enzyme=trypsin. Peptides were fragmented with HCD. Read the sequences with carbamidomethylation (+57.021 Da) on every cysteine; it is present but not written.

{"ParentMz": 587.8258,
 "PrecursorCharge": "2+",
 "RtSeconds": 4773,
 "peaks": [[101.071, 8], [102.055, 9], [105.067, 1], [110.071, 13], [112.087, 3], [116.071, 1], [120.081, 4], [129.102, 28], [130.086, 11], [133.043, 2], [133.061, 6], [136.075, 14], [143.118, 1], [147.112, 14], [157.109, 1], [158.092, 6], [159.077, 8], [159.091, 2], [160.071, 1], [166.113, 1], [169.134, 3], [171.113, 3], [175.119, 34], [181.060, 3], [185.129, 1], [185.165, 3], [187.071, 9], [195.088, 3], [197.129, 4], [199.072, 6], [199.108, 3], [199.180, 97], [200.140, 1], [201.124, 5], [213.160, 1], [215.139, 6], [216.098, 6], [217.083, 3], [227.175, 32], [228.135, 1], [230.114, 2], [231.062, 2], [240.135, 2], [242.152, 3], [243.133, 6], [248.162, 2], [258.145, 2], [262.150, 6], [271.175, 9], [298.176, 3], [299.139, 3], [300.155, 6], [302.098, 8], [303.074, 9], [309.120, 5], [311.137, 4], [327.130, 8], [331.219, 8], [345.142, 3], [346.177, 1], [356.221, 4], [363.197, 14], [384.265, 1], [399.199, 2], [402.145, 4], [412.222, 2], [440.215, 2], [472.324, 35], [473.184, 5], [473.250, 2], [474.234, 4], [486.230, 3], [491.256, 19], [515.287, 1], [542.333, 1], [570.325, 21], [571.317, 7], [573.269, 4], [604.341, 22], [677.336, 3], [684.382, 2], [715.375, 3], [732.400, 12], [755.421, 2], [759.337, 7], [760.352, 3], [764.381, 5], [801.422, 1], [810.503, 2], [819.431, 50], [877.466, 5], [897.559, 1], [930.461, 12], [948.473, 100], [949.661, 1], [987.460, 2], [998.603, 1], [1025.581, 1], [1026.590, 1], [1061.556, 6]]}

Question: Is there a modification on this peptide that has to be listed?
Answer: No modification to report.

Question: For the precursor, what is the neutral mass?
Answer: Subtract 1.00728 from the m/z and multiply the result by 2: 1173.637 Da.

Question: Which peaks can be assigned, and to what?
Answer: 175.12 = y1, 262.15 = y2, 363.20 = y3, 491.26 = y4, 604.34 = y5, 732.40 = y6, 819.43 = y7, 948.47 = y8, 1061.56 = y9, 227.18 = b2, 356.22 = b3, 157.11 = y1-H2O, 158.09 = y1-NH3, 473.25 = y4-H2O, 474.23 = y4-NH3, 715.38 = y6-NH3, 801.42 = y7-H2O, 930.46 = y8-H2O, 199.18 = a2, 199.07 = internal ES-H2O, 215.14 = internal IE-CO, 216.10 = internal SQ, 217.08 = internal ES, 230.11 = internal QT, 243.13 = internal IE, 327.13 = internal ESQ-H2O, 345.14 = internal ESQ, 101.07 = imm Q, 102.06 = imm E, 112.09 = imm R-NH3

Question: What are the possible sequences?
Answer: LIESQIQTSR [99%]

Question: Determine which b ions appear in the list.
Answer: b2 and b3.